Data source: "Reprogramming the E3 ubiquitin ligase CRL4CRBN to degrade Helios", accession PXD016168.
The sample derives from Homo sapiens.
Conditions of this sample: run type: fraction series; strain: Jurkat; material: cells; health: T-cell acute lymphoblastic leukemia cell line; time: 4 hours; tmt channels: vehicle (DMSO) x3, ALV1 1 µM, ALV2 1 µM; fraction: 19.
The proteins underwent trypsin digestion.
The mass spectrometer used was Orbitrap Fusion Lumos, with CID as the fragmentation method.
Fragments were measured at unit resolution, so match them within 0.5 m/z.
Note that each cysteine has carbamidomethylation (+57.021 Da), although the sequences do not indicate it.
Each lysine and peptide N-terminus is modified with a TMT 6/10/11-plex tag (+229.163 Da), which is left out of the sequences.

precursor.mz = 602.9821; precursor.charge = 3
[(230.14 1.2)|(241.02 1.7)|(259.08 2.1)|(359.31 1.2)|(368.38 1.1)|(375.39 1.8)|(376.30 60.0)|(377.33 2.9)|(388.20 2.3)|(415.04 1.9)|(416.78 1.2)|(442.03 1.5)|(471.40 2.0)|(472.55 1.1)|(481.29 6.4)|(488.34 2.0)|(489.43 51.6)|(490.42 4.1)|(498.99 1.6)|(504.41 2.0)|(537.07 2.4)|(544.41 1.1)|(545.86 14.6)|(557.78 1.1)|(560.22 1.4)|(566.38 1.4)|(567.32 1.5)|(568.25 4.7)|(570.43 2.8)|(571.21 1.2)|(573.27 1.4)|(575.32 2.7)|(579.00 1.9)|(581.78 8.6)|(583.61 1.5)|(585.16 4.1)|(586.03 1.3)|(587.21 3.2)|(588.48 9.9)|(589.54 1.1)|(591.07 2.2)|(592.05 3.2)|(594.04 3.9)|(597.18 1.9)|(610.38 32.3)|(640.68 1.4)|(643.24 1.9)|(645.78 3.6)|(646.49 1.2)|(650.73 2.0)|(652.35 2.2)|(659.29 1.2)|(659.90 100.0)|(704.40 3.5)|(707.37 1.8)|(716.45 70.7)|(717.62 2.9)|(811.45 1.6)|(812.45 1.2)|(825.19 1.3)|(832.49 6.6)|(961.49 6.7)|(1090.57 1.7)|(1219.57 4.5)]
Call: GQCEQEEEVLK, probability 99%
Mods: only the fixed ones; Elemental formula: C70[13C]8H129N17[15N]2O27S; Monoisotopic mass: 1805.9235 Da; Share of listed intensity explained: 81%; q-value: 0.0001; From protein: Lysine-specific demethylase 3A (KDM3A, Q9Y4C1); Protein positions: 1138-1148; Species: Homo sapiens; Residues whose order the peaks leave open: G1-C3
Fragment annotation:
[(230.14 1.2) <none>|(241.02 1.7) <none>|(259.08 2.1) <none>|(359.31 1.2) <none>|(368.38 1.1) <none>|(375.39 1.8) <none>|(376.30 60.0) <y1>|(377.33 2.9) <y1 13C>|(388.20 2.3) <none>|(415.04 1.9) <none>|(416.78 1.2) <none>|(442.03 1.5) <none>|(471.40 2.0) <y2-H2O>|(472.55 1.1) <none>|(481.29 6.4) <b6^2>|(488.34 2.0) <none>|(489.43 51.6) <y2>|(490.42 4.1) <y2 13C>|(498.99 1.6) <none>|(504.41 2.0) <none>|(537.07 2.4) <none>|(544.41 1.1) <none>|(545.86 14.6) <b7^2>|(557.78 1.1) <none>|(560.22 1.4) <none>|(566.38 1.4) <none>|(567.32 1.5) <none>|(568.25 4.7) <none>|(570.43 2.8) <y3-H2O>|(571.21 1.2) <none>|(573.27 1.4) <none>|(575.32 2.7) <b3>|(579.00 1.9) <none>|(581.78 8.6) <none>|(583.61 1.5) <none>|(585.16 4.1) <none>|(586.03 1.3) <none>|(587.21 3.2) <none>|(588.48 9.9) <y3>|(589.54 1.1) <y3 13C>|(591.07 2.2) <none>|(592.05 3.2) <none>|(594.04 3.9) <none>|(597.18 1.9) <none>|(610.38 32.3) <b8^2>|(640.68 1.4) <none>|(643.24 1.9) <none>|(645.78 3.6) <none>|(646.49 1.2) <none>|(650.73 2.0) <none>|(652.35 2.2) <none>|(659.29 1.2) <none>|(659.90 100.0) <b9^2>|(704.40 3.5) <b4>|(707.37 1.8) <none>|(716.45 70.7) <b10^2>|(717.62 2.9) <none>|(811.45 1.6) <none>|(812.45 1.2) <none>|(825.19 1.3) <none>|(832.49 6.6) <b5>|(961.49 6.7) <b6>|(1090.57 1.7) <b7>|(1219.57 4.5) <b8>]